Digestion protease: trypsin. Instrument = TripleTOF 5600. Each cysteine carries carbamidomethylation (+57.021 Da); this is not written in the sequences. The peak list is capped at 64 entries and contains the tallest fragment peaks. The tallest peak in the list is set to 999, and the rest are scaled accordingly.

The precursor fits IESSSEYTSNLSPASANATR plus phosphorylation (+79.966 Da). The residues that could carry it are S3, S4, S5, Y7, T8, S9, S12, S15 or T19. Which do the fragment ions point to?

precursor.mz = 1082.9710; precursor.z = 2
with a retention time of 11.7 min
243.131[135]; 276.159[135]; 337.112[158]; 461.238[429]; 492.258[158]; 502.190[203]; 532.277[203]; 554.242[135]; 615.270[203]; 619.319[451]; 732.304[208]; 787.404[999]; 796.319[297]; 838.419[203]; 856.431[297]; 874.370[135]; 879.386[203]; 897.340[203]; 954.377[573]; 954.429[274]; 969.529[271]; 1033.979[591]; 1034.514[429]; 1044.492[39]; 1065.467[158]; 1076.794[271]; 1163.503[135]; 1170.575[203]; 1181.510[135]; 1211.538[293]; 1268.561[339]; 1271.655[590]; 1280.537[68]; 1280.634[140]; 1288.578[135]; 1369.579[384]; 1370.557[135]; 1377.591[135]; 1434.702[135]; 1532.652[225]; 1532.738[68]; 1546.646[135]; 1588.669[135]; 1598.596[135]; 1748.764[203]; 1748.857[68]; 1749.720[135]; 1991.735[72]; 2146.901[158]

The modification lies on S12, hence IESSSEYTSNLS(+79.97)PASANATR. The ion evidence from y11 at 1181.510 and b11 at 1211.538 matches a modified S12 and not a modification on S9. Evidence: y6 at 619.319, y8 at 787.404 and b14 at 1546.646. Fits S12. Does not fit S15. S12 accounts for y11 at 1181.510, b11 at 1211.538 and y12 at 1268.561, which T8 cannot do.

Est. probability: 0.99
Assignments: y4 461.238 | y5 532.277 | y6 619.319 | y8 787.404 | y11 1181.510 | y12 1268.561 | y14 1532.652 | y16 1748.764 | b2 243.131 | b11 1211.538 | b14 1546.646 | y9-H3PO4 856.431 | y10-H3PO4 969.529 | y11-H2O 1163.503 | y12-H3PO4 1170.575 | y13-H3PO4 1271.655 | y14-H3PO4 1434.702 | b6-H2O 615.270 | b8-H2O 879.386 | b13-H3PO4 1377.591 | precursor-H3PO4(2+) 1033.979